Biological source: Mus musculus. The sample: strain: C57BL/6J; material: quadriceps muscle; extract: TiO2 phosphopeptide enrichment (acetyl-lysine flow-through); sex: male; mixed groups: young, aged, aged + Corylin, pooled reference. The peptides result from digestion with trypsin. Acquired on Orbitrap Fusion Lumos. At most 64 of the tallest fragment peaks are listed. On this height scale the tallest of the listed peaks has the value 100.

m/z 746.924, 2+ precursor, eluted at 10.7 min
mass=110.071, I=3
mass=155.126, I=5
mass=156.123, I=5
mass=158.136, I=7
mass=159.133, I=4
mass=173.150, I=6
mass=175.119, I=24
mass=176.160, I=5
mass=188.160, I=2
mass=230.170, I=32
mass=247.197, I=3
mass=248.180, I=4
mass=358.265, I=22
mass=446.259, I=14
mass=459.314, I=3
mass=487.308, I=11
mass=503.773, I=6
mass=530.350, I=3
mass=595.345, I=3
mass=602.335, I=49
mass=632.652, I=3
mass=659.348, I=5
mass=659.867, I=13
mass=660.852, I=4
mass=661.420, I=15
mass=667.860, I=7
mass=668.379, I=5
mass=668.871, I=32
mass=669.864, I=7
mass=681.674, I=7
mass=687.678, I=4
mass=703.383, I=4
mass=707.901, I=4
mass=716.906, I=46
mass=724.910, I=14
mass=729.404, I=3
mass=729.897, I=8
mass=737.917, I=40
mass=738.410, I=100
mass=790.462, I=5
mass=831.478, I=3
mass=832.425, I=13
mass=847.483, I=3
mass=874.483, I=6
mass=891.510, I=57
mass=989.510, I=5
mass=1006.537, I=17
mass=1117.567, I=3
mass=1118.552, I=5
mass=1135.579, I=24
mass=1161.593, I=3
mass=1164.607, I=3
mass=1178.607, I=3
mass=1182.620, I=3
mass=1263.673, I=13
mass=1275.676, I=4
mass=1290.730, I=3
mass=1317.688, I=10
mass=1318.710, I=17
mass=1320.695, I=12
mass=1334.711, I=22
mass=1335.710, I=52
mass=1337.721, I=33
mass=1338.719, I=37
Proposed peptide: [+229.1629]-KEDTEK[+229.1629]ER, 80%; or K[+229.1629]EDTEK[+229.1629]ER, 15%
Precursor neutral mass: 1491.833 Da
Fragment matches (top candidate):
mass=110.071, I=3, id=?
mass=155.126, I=5, id=?
mass=156.123, I=5, id=?
mass=158.136, I=7, id=?
mass=159.133, I=4, id=?
mass=173.150, I=6, id=?
mass=175.119, I=24, id=y1
mass=176.160, I=5, id=?
mass=188.160, I=2, id=?
mass=230.170, I=32, id=intact tag
mass=247.197, I=3, id=?
mass=248.180, I=4, id=?
mass=358.265, I=22, id=b1
mass=446.259, I=14, id=y5^2
mass=459.314, I=3, id=a2
mass=487.308, I=11, id=b2
mass=503.773, I=6, id=y6^2
mass=530.350, I=3, id=?
mass=595.345, I=3, id=b6^2
mass=602.335, I=49, id=b3
mass=632.652, I=3, id=?
mass=659.348, I=5, id=?
mass=659.867, I=13, id=b7^2
mass=660.852, I=4, id=?
mass=661.420, I=15, id=y3
mass=667.860, I=7, id=?
mass=668.379, I=5, id=?
mass=668.871, I=32, id=?
mass=669.864, I=7, id=?
mass=681.674, I=7, id=?
mass=687.678, I=4, id=?
mass=703.383, I=4, id=b4
mass=707.901, I=4, id=?
mass=716.906, I=46, id=?
mass=724.910, I=14, id=?
mass=729.404, I=3, id=?
mass=729.897, I=8, id=?
mass=737.917, I=40, id=precursor-18^2
mass=738.410, I=100, id=precursor-17^2
mass=790.462, I=5, id=y4
mass=831.478, I=3, id=?
mass=832.425, I=13, id=b5
mass=847.483, I=3, id=?
mass=874.483, I=6, id=y5-17
mass=891.510, I=57, id=y5
mass=989.510, I=5, id=y6-17
mass=1006.537, I=17, id=y6
mass=1117.567, I=3, id=y7-18
mass=1118.552, I=5, id=y7-17
mass=1135.579, I=24, id=y7
mass=1161.593, I=3, id=?
mass=1164.607, I=3, id=?
mass=1178.607, I=3, id=?
mass=1182.620, I=3, id=?
mass=1263.673, I=13, id=?
mass=1275.676, I=4, id=?
mass=1290.730, I=3, id=?
mass=1317.688, I=10, id=?
mass=1318.710, I=17, id=?
mass=1320.695, I=12, id=?
mass=1334.711, I=22, id=?
mass=1335.710, I=52, id=?
mass=1337.721, I=33, id=?
mass=1338.719, I=37, id=?